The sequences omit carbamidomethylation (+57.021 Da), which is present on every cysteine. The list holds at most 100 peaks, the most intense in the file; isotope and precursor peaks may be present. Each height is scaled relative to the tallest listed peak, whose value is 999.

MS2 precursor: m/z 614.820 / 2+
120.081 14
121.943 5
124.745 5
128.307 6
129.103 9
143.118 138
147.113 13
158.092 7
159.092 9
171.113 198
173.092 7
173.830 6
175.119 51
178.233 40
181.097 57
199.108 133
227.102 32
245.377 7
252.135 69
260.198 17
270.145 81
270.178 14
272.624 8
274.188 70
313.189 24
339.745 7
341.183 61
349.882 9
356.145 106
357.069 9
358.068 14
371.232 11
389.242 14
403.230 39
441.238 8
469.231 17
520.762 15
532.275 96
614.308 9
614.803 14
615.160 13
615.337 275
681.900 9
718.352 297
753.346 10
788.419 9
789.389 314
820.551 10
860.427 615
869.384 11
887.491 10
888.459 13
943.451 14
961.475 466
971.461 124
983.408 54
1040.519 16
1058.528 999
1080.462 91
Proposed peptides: {"AVPTAAWEEVR": "very high"}
Modified residues: none | Explained intensity: 78% | Bonds covered: 9 of 10 | From protein: Protein timeless homolog (LOC113500526, A0A7E5W9J4) | Protein positions: 550-560 | Protein's organism: Trichoplusia ni | Neutral mass: 1227.625 Da | Order not fixed by the main ion series: A1-V2
Assigned peaks: [(1058.528, "y9"), (860.427, "y7"), (961.475, "y8"), (789.389, "y6"), (718.352, "y5"), (171.113, "b2"), (143.118, "a2"), (199.108, "internal PT"), (532.275, "y4"), (270.145, "internal PTA"), (274.188, "y2"), (252.135, "internal PTA-H2O"), (341.183, "internal PTAA"), (181.097, "internal PT-H2O"), (175.119, "y1"), (403.230, "y3"), (1040.519, "y9-H2O"), (520.762, "y9-H2O++"), (159.092, "immonium W"), (173.092, "internal TA"), (158.092, "y1-NH3")]

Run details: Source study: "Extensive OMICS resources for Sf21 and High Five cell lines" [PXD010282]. Organisms in this study: Spodoptera frugiperda and Trichoplusia ni. The protein sample was treated with trypsin for digestion. Fragments with a clear isotope pattern were recalculated as singly charged ions.